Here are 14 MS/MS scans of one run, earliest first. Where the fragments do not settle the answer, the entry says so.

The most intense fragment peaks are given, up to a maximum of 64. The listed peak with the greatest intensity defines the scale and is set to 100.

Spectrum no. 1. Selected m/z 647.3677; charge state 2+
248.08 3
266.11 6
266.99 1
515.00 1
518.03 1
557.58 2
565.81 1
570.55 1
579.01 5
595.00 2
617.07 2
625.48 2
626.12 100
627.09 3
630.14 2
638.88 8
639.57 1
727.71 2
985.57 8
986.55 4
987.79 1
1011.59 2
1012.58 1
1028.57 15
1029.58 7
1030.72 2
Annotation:
  1028.57 y9
  579.01 y10^2
  266.11 b2
  248.08 b2-H2O
  1029.58 y9 M+1
Best match: HKPK[Carbamyl]ATAEQLK (confidence 25%); HKPKATAEQLK[Carbamyl] (confidence 10%)
The fragments leave the site open.

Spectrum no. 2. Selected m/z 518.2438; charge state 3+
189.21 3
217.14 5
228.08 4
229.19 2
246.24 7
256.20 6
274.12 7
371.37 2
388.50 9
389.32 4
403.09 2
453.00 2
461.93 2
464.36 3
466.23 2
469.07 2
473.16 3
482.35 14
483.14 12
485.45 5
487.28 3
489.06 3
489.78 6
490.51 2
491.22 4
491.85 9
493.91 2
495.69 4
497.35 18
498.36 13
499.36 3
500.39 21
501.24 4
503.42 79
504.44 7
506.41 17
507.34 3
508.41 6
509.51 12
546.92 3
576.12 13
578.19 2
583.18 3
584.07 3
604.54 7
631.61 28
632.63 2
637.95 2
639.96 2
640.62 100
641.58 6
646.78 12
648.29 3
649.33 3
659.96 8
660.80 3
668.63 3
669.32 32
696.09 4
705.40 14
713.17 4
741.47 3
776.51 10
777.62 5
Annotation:
  388.50 y3
  503.42 y4
  776.51 y7
  576.12 y10^2
  640.62 y11^2
  274.12 b2
  403.09 b3
  649.33 b5
  509.51 y9-H2O^2
  500.39 b4-H2O
  501.24 b4-H2O M+1
  504.44 y4 M+1
  777.62 y7 M+1
Best match: [Carbamidomethyl]-SEEDMKGSEDLKK (confidence 45%); SE[Carbamidomethyl]EDMKGSEDLKK (confidence 25%)
The fragments leave the site open.

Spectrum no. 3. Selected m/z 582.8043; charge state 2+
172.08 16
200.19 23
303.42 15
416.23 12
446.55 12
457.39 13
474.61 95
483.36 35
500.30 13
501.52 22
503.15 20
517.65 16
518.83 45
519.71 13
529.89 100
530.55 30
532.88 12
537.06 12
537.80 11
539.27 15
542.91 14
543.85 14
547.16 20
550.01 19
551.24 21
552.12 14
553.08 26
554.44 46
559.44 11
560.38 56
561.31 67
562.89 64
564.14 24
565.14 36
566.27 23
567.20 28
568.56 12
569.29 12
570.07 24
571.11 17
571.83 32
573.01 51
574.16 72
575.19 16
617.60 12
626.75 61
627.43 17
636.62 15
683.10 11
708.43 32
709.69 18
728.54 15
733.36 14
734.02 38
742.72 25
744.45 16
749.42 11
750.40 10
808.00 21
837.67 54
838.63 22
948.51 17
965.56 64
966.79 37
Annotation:
  303.42 y2
  416.23 y3
  708.43 y5
  837.67 y6
  965.56 y7
  483.36 y7^2
  518.83 y8^2
  200.19 b2
  457.39 b4
  749.42 b6
  948.51 y7-NH3
  569.29 b5-NH3
  172.08 a2
  574.16 parent-H2O^2
  838.63 y6 M+1
Best match: [Carbamidomethyl]-AAQEEYIKR (confidence 55%)

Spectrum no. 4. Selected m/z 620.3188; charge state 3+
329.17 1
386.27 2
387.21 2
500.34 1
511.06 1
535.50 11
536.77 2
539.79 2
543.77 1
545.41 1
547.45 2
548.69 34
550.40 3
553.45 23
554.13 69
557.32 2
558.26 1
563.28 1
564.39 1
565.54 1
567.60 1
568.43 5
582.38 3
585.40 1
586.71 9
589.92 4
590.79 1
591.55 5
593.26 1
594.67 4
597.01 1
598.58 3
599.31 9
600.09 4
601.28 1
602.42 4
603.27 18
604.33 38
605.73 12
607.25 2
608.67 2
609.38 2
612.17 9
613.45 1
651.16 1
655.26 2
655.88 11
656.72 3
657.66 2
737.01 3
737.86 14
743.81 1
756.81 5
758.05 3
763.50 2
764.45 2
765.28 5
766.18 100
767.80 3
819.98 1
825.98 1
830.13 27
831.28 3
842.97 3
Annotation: nothing assigned
Best match: unknown

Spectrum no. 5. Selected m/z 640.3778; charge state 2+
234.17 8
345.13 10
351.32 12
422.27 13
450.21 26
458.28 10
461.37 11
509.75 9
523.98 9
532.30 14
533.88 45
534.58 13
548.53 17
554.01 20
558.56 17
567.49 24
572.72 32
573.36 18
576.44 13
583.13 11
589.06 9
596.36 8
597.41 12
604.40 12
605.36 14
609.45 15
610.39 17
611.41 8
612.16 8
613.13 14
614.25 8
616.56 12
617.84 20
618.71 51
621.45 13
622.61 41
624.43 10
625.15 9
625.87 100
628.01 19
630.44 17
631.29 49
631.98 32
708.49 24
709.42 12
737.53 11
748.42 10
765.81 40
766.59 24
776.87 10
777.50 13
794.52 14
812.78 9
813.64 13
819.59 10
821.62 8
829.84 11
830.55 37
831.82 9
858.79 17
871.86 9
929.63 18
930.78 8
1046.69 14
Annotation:
  234.17 y2
  461.37 y4
  532.30 y5
  830.55 y7
  929.63 y8
  533.88 y9^2
  612.16 y11^2
  351.32 b4
  450.21 b5
  748.42 b7
  819.59 b8
  1046.69 b10
  422.27 a5
  631.29 parent-H2O^2
  930.78 y8 M+1
Best match: GGVHVK[Carbamidomethyl]LANLSK (confidence 75%)

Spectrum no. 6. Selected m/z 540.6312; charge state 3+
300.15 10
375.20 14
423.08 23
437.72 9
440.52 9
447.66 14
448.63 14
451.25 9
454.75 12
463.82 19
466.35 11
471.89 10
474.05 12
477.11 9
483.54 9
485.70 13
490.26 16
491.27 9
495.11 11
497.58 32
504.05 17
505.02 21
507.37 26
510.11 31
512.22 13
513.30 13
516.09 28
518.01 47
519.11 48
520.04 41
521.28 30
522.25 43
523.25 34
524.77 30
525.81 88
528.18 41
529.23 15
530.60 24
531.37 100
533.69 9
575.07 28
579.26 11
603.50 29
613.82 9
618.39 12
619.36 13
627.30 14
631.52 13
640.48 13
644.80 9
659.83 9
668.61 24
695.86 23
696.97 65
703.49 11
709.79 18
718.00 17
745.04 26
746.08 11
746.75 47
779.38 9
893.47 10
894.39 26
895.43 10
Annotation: nothing assigned
Best match: no reliable match

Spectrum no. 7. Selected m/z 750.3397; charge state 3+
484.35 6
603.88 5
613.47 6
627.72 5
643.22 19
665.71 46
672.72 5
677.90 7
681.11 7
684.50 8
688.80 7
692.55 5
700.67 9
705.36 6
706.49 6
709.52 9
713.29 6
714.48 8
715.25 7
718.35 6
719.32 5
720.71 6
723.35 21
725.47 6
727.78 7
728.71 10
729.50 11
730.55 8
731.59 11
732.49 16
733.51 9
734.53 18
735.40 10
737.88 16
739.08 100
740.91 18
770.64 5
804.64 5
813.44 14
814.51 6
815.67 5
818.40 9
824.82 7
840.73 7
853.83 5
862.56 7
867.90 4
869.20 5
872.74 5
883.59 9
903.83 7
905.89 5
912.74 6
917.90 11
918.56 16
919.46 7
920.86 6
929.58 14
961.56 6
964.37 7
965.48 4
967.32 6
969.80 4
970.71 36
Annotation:
  484.35 y4
  613.47 y5
  684.50 y6
  813.44 y7
  643.22 y11^2
  964.37 b8
  818.40 b14^2
  709.52 b12-H2O^2
  814.51 y7 M+1
  965.48 b8 M+1
Best match: DTEGKSWC[Carbamidomethyl]PDC[Carbamidomethyl]VEAEPVIR via the M+1 peak (confidence 80%)

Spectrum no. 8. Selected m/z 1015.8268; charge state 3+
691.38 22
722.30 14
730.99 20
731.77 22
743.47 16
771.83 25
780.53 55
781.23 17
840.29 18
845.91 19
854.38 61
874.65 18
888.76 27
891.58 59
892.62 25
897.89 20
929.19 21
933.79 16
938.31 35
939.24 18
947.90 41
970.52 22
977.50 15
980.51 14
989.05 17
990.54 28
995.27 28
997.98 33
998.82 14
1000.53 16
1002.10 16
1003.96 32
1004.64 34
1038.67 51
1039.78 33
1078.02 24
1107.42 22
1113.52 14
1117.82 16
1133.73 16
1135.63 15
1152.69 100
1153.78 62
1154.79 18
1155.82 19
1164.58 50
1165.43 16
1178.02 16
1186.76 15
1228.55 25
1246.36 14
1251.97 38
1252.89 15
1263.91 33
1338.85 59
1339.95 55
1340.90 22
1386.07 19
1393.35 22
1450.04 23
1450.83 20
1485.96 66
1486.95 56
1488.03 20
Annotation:
  691.38 y6
  891.58 y8
  1038.67 y9
  1152.69 y10
  1251.97 y11
  1338.85 y12
  1485.96 y13
  743.47 y13^2
  1107.42 y19^2
  1164.58 y20^2
  1393.35 y24^2
  1450.04 y25^2
  970.52 b8
  1133.73 b9
  731.77 b12^2
  781.23 b13^2
  854.38 b14^2
  947.90 b16^2
  1004.64 b17^2
  1135.63 y10-NH3
  892.62 y8 M+1
  1039.78 y9 M+1
  1153.78 y10 M+1
  1252.89 y11 M+1
  1339.95 y12 M+1
  1486.95 y13 M+1
Best match: FLEEAKN[Deamidated]HYQAEVFSVNFAESEEAKK (confidence 50%); FLEEAKNHYQ[Deamidated]AEVFSVNFAESEEAKK (confidence 30%)
The fragments leave the site open.

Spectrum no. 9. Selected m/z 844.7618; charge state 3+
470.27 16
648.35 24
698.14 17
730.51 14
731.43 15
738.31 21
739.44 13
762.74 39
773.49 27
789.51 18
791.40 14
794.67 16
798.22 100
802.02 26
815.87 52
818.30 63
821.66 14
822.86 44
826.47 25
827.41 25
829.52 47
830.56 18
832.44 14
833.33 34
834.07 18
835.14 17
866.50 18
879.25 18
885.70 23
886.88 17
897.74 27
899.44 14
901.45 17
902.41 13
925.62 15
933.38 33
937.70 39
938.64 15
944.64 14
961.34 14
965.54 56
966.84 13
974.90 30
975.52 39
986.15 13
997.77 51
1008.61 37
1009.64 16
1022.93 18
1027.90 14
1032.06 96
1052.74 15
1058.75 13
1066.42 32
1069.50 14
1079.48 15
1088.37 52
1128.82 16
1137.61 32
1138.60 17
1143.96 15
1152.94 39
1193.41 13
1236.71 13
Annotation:
  738.31 y6
  866.50 y7
  937.70 y8
  1008.61 y9
  1137.61 y10
  1236.71 y11
  975.52 y17^2
  1032.06 y18^2
  1152.94 y20^2
  470.27 b5
  730.51 b7
  1052.74 b10
  762.74 b14^2
  834.07 b16^2
  933.38 b18^2
  938.64 y8 M+1
  1009.64 y9 M+1
  1138.60 y10 M+1
Best match: GAVEIIFKGHQ[Deamidated]DVEAAQAEYVEK (confidence 75%)

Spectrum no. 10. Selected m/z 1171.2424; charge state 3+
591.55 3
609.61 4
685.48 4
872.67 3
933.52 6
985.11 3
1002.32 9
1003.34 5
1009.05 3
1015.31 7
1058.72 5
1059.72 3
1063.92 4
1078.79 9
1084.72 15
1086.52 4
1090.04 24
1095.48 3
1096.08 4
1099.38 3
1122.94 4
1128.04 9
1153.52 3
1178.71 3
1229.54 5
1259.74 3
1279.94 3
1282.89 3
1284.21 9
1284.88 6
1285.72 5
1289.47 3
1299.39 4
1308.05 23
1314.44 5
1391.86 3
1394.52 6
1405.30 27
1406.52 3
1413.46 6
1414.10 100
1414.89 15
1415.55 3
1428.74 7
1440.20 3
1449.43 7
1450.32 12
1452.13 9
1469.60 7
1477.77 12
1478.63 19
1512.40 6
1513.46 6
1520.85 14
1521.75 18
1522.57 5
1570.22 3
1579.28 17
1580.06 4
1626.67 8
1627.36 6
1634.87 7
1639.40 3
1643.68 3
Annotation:
  1428.74 y12
  933.52 y16^2
  1002.32 y17^2
  1058.72 y18^2
  1308.05 y23^2
  1414.10 y25^2
  1478.63 y27^2
  1521.75 y28^2
  1579.28 y29^2
  685.48 b7
  985.11 b19^2
  1452.13 b27^2
  1520.85 b28^2
  1626.67 b30^2
  1405.30 y25-H2O^2
  1090.04 y30-H2O^3
Best match: LLQDSGAPDGTLN[Deamidated]IIHGQHDAVNFIC[Carbamidomethyl]DHPDIK (confidence 35%); LLQDSGAPDGTLNIIHGQ[Deamidated]HDAVNFIC[Carbamidomethyl]DHPDIK (confidence 30%); LLQDSGAPDGTLNIIHGQHDAVN[Deamidated]FIC[Carbamidomethyl]DHPDIK (confidence 10%)
The fragments leave the site open.

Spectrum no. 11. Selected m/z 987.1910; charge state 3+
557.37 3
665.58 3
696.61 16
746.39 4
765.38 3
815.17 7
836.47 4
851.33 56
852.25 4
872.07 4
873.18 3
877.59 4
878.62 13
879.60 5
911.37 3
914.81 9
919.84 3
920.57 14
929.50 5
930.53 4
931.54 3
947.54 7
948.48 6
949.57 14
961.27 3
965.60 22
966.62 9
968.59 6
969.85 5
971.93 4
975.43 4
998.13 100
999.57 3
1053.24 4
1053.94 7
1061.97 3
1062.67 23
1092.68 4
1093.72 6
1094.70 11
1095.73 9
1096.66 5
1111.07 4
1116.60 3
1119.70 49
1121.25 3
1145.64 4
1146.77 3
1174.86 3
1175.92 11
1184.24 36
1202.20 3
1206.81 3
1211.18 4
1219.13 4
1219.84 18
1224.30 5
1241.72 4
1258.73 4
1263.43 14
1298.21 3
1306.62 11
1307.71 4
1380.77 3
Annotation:
  746.39 y13^2
  851.33 y15^2
  949.57 y17^2
  998.13 y18^2
  1119.70 y20^2
  1184.24 y21^2
  1219.84 y22^2
  1263.43 y23^2
  1306.62 y24^2
  920.57 y25^3
  836.47 b8
  965.60 b9
  1258.73 b12
  914.81 y25-H2O^3 or y25-NH3^3
  1062.67 y19^2 or b10
  966.62 b9 M+1
Best match: SLFSSAENEPPVPLVGNWRPPQ[Deamidated]PVKGR (confidence 50%); SLFSSAENEPPVPLVGN[Deamidated]WRPPQPVKGR (confidence 35%)
The fragments leave the site open.
Protein match: Carbonic anhydrase 3 (Ca3, P16015)

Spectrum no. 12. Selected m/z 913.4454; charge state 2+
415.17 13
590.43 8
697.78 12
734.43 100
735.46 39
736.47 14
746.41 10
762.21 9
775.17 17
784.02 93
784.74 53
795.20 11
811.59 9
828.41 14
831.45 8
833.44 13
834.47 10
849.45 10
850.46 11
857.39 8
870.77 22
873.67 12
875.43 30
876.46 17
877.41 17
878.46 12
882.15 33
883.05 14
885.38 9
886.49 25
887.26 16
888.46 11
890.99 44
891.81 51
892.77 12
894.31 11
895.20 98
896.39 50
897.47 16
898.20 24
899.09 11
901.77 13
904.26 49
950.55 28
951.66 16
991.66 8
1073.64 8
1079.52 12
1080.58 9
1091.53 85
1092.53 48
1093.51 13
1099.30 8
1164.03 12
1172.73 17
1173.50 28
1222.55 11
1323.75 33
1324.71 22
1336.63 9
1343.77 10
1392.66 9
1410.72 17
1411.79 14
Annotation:
  734.43 y6
  849.45 y7
  950.55 y8
  1079.52 y9
  1323.75 y11
  1410.72 y12
  784.02 y13^2
  1336.63 b11
  831.45 y7-H2O
  904.26 parent-H2O^2
  735.46 y6 M+1
  951.66 y8 M+1
  1080.58 y9 M+1
  1324.71 y11 M+1
  1411.79 y12 M+1
Best match: [Carbamyl]-TDRSPFETDMLTLTR (confidence 70%)

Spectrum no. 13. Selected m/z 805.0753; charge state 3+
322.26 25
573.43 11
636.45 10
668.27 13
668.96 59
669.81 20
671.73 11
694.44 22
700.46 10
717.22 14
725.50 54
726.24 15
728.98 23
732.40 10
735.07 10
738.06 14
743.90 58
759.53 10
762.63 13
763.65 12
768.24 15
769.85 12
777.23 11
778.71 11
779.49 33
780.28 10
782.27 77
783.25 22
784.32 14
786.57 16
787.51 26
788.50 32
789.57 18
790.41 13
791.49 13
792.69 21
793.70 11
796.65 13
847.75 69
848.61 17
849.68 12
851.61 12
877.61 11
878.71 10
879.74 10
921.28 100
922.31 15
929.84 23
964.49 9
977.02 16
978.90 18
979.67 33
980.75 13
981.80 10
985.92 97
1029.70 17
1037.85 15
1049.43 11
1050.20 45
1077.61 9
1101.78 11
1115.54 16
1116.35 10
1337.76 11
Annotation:
  668.96 y12^2
  725.50 y13^2
  782.27 y14^2
  847.75 y15^2
  921.28 y16^2
  985.92 y17^2
  1115.54 y19^2
  743.90 y19^3
  573.43 b5
  964.49 b8
  1077.61 b9
  788.50 b15^2
  779.49 b15-H2O^2
Best match: LAMQEFMILPVGASSFK[Carbamidomethyl]EAMR (confidence 15%); LAMQEFMILPVGASSFKEAM[Carbamidomethyl]R (confidence 10%); LAMQEFMILPVGASSFKE[Carbamidomethyl]AMR (confidence 10%)
The fragments leave the site open.

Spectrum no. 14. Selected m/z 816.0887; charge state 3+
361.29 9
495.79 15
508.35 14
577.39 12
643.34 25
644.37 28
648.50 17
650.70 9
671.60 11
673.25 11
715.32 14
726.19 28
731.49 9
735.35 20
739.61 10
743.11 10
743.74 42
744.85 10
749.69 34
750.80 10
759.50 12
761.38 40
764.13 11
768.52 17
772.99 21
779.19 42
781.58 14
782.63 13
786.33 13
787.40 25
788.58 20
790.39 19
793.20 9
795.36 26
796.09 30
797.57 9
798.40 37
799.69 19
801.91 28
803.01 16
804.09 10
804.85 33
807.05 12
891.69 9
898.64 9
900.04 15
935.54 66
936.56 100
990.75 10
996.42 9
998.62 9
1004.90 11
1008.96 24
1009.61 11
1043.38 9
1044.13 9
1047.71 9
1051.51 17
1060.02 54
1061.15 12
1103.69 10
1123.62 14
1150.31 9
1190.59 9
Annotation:
  361.29 y3
  648.50 y6
  761.38 y7
  990.75 y9
  1103.69 y10
  726.19 y13^2
  1060.02 y19^2
  1123.62 y20^2
  749.69 y20^3
  996.42 b9
  900.04 b16^2
  577.39 y5 or b5
  935.54 y17^2 or b17^2
Best match: LSQTFPNADFAEITKLATDLTK and a sodium ion in place of a proton (+21.982 Da), position not fixed by the fragments (confidence 90%)
Protein match: Albumin (Alb, P07724)

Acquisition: This one is from Mus musculus. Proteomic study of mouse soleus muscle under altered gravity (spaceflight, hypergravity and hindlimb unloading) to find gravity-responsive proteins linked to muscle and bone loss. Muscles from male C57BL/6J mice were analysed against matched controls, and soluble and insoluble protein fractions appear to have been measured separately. Protein cleavage by trypsin. The instrument was LTQ Orbitrap Elite, and the fragmentation method was CID. Fragments were measured at unit resolution, so match them within 0.5 m/z.